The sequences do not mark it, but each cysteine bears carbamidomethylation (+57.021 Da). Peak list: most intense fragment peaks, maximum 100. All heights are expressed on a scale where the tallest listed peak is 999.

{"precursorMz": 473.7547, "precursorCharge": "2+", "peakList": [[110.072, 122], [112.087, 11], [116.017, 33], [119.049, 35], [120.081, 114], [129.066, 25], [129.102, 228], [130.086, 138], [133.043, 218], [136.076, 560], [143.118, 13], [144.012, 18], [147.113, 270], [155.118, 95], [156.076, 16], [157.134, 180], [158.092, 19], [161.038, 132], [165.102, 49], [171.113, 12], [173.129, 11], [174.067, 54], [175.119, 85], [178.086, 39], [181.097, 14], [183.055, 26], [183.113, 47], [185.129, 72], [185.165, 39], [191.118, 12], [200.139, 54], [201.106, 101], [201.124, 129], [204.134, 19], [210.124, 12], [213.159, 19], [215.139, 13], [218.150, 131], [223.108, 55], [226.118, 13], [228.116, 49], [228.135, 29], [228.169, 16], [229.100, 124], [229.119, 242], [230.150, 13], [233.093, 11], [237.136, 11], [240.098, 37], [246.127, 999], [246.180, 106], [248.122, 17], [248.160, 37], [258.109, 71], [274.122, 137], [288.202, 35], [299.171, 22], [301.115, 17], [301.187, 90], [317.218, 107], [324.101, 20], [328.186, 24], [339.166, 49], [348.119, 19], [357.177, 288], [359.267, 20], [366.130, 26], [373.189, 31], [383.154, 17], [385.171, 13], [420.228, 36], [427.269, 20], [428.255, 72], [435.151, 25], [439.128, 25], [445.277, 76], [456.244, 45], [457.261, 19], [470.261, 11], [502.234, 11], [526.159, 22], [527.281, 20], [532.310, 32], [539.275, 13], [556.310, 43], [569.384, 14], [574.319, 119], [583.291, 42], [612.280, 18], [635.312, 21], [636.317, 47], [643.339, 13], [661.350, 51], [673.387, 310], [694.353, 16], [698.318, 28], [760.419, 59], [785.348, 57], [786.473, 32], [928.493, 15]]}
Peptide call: CIVEQVAK, 99%
PTMs: only the fixed ones
Elemental formula: C40H71N11O13S
Monoisotopic mass: 945.4954 Da
Explained intensity: 48%
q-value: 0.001
Precursor neutral mass: 945.495 Da
Order taken from the database: none
Ions assigned: {"246.127": "a2", "673.387": "y6", "357.177": "int VEQ", "147.113": "y1", "129.102": "y1-H2O", "133.043": "a1", "130.086": "y1-NH3", "274.122": "b2", "218.150": "y2", "201.124": "y2-NH3", "574.319": "y5", "317.218": "y3", "445.277": "y4", "200.139": "y2-H2O", "339.166": "int VEQ-H2O", "456.244": "int VEQV", "556.310": "y5-H2O", "786.473": "y7", "373.189": "b3", "299.171": "int QVA", "427.269": "y4-H2O", "612.280": "b5-H2O", "470.261": "int IVEQ", "502.234": "b4"}

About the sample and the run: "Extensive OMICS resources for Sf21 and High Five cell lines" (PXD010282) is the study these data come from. The study's record names Spodoptera frugiperda and Trichoplusia ni. Conditions of this sample: strain: Sf21; material: cells; extract: tryptic peptides, high pH reversed-phase prefractionated; method: MaxQuant Andromeda peak list, HCD FTMS. The enzyme used for digestion was trypsin. Where isotope peaks gave a fragment's charge, it was converted to its singly charged m/z.